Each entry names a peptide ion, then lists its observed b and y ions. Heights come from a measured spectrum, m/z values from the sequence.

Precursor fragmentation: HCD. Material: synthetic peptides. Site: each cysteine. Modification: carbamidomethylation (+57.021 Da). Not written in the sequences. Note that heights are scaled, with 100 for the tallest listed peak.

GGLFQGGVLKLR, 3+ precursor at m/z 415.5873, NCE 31
(115.050,5.0) [b2] (175.119,10.0) [y1] (228.134,12.0) [b3] (265.195,5.0) [y4^2] (288.203,12.0) [y2]
(314.729,2.0) [y5^2] (343.240,3.0) [y6^2] (371.750,26.0) [y7^2] (416.298,25.0) [y3] (435.780,20.0) [y8^2]
(509.314,34.0) [y9^2] (529.382,30.0) [y4] (628.450,6.0) [y5] (685.472,13.0) [y6] (742.493,100.0) [y7]
(870.552,10.0) [y8]

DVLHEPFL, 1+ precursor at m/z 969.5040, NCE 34
(215.103,8.0) [b2] (279.170,12.0) [y2] (328.187,2.0) [b3] (376.223,18.0) [y3] (465.246,94.0) [b4]
(505.266,4.0) [y4] (594.288,100.0) [b5] (642.325,9.0) [y5] (691.341,5.0) [b6] (755.409,3.0) [y6]
(838.409,5.0) [b7]

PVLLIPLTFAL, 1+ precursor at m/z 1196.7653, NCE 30
(197.128,20.0) [b2] (203.139,2.0) [y2] (310.213,84.0) [b3] (423.297,100.0) [b4] (451.255,3.0) [y4]
(536.381,22.0) [b5] (633.433,8.0) [b6] (661.392,39.0) [y6] (746.517,1.0) [b7] (774.476,5.0) [y7]
(847.565,2.0) [b8]

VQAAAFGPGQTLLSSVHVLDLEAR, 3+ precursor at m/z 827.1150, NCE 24
(228.134,47.0) [b2] (246.156,6.0) [y2] (299.171,28.0) [b3] (370.208,18.0) [b4] (375.199,2.0) [y3]
(441.246,16.0) [b5] (476.764,1.0) [y8^2] (488.283,8.0) [y4] (588.314,15.0) [b6] (603.310,2.0) [y5]
(613.330,2.0) [y11^2] (645.336,8.0) [b7] (669.872,1.0) [y12^2] (716.394,5.0) [y6] (776.938,4.0) [y14^2]
(815.462,5.0) [y7] (840.968,1.0) [y15^2] (869.478,2.0) [y16^2] (918.005,53.0) [y17^2] (946.515,100.0) [y18^2]
(952.521,8.0) [y8] (1020.050,73.0) [y19^2] (1051.589,2.0) [y9] (1055.568,41.0) [y20^2] (1091.087,25.0) [y21^2]
(1117.594,2.0) [b22^2] (1126.605,52.0) [y22^2] (1138.621,4.0) [y10] (1225.654,6.0) [y11] (1338.738,4.0) [y12]
(1451.822,2.0) [y13] (1552.869,2.0) [y14]

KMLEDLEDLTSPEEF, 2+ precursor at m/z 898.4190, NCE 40
(166.086,100.0) [y1] (260.143,7.1) [b2] (295.129,14.3) [y2] (373.227,24.3) [b3] (424.171,5.7) [y3]
(502.269,21.4) [b4] (521.224,55.7) [y4] (617.296,41.4) [b5] (730.380,31.4) [b6] (859.423,25.7) [b7]
(974.450,81.4) [b8] (1087.534,15.7) [b9]